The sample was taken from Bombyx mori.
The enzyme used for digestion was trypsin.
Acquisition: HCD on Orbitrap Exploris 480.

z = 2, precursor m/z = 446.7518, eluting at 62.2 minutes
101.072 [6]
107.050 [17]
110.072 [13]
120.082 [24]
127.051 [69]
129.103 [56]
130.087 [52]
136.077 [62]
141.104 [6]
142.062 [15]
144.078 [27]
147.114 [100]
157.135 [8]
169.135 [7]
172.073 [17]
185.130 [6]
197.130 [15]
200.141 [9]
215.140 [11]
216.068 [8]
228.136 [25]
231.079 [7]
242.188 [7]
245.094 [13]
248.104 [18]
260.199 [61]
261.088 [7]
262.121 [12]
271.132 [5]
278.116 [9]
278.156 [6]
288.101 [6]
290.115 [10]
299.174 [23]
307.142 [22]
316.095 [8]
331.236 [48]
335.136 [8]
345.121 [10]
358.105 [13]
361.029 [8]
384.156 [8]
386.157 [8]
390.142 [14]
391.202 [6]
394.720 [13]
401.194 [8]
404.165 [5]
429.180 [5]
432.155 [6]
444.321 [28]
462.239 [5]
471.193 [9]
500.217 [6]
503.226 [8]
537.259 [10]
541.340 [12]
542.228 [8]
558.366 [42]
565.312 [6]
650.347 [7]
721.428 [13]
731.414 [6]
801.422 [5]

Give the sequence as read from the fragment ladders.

A precursor at m/z 446.7518 with charge 2+ means a neutral mass of 891.489 Da.

The y ladder begins at 19.018 (water plus a proton) and is read from the C-terminus:
y1 147.114: +128.096 = K
y2 260.199: +113.085 = L/I
y3 331.236: +71.037 = A
y4 444.321: +113.085 = L/I
y5 558.366: +114.045 = N
y6 721.428: +163.062 = Y
Final y -> MH+: 171.07 = N with the terminal +57.02

From a start of one proton (1.007), the b ions read from the N-terminal end:
b1 172.073: +171.066 = N with the terminal +57.02
b2 335.136: +163.063 = Y

Record: peptide (+57.02)-NYNLALK, matched; mass 891.481 Da, calculated. Note that the steps do not separate L from I.

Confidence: 0.85
Fragment assignments: [(129.103, "y1-H2O"), (130.087, "y1-NH3"), (136.077, "imm. Y"), (144.078, "a1"), (147.114, "y1"), (157.135, "LA-CO internal"), (172.073, "b1"), (185.130, "LA internal"), (200.141, "NL-CO internal"), (228.136, "NL internal"), (242.188, "y2-H2O"), (260.199, "y2"), (278.116, "YN internal"), (299.174, "NLA internal"), (307.142, "a2"), (331.236, "y3"), (335.136, "b2"), (391.202, "YNL internal"), (432.155, "b3-NH3"), (444.321, "y4"), (462.239, "YNLA internal"), (541.340, "y5-NH3"), (558.366, "y5"), (721.428, "y6")]